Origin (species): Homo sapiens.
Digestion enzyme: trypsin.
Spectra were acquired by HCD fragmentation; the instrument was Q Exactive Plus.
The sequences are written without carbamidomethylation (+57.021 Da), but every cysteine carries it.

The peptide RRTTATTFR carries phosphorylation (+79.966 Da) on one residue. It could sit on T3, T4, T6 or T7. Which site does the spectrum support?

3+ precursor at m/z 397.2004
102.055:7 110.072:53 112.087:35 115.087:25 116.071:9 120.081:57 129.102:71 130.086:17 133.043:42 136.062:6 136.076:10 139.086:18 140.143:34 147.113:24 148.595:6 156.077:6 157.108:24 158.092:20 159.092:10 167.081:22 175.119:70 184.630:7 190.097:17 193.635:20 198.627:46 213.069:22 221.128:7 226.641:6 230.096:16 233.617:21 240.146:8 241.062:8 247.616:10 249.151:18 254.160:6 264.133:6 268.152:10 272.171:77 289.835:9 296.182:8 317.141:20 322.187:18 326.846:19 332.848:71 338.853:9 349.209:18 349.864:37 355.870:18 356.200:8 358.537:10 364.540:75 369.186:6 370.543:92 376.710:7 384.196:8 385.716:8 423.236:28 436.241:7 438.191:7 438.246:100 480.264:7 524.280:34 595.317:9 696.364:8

There is a fit between b3++ at 247.616 and y6 at 696.364 and T3, and none between b3++ at 247.616 and y6 at 696.364 and T4. A fit to b3++ at 247.616, y4 at 524.280 and y5 at 595.317 is obtained with T3 and not with T6. ion(s): b3++ at 247.616, y3 at 423.236 and y4 at 524.280 | fits: T3 | does not fit: T7. Site assignment: T3 (RRT[Phospho]TATTFR).

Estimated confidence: 95%
Alternatives: RRTT[Phospho]ATTFR, probability 5%
Fragment matches under the best match:
- immonium R-NH3, 112.087
- immonium F, 120.081
- b2-NH3++, 148.595
- b2++, 157.108
- y1-NH3, 158.092
- y1, 175.119
- b3-H3PO4++, 198.627
- b3++, 247.616
- b4-H3PO4++, 249.151
- b2-NH3, 296.182
- y2, 322.187
- parent-H3PO4+++, 364.540
- b7-H3PO4++, 385.716
- y3, 423.236
- y4, 524.280
- y5, 595.317
- y6, 696.364